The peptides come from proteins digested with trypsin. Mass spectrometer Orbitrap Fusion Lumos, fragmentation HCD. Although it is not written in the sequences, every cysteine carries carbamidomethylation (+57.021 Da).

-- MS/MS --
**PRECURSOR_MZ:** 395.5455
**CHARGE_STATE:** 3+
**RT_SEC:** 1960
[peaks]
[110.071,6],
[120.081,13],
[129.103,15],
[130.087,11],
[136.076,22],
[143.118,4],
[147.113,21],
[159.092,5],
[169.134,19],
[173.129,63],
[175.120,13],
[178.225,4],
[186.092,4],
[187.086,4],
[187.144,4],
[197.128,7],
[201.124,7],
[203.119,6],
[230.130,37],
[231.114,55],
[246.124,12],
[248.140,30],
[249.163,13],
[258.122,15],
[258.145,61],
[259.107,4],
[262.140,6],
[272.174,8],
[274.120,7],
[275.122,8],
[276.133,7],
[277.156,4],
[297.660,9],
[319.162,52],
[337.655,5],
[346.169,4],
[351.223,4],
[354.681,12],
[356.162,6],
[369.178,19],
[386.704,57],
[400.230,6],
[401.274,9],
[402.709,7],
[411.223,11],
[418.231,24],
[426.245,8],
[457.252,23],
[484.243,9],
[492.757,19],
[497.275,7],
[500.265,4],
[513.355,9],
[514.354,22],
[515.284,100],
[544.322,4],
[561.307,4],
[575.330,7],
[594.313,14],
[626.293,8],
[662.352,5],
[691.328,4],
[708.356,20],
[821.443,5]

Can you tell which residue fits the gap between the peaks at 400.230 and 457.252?
Delta = 57.022; match: glycine (G) (residue mass 57.021).

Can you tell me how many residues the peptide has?
Its length is 10 residues.

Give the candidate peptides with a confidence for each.
#1 SLYLNHGPQR (prob. 99%)

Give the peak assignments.
imm H (110.071) | imm Y (136.076) | a2 (173.129) | y1 (175.120) | b2 (201.124) | y5²⁺ (297.660) | y6-NH3²⁺ (346.169) | y6²⁺ (354.681) | y3 (400.230) | y7-NH3²⁺ (402.709) | y7²⁺ (411.223) | y4 (457.252) | y8-NH3²⁺ (484.243) | y8²⁺ (492.757) | y5 (594.313) | y6-NH3 (691.328) | y6 (708.356) | y7 (821.443)

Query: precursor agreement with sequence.
The expected m/z is 395.5439, making the error +4.1 ppm.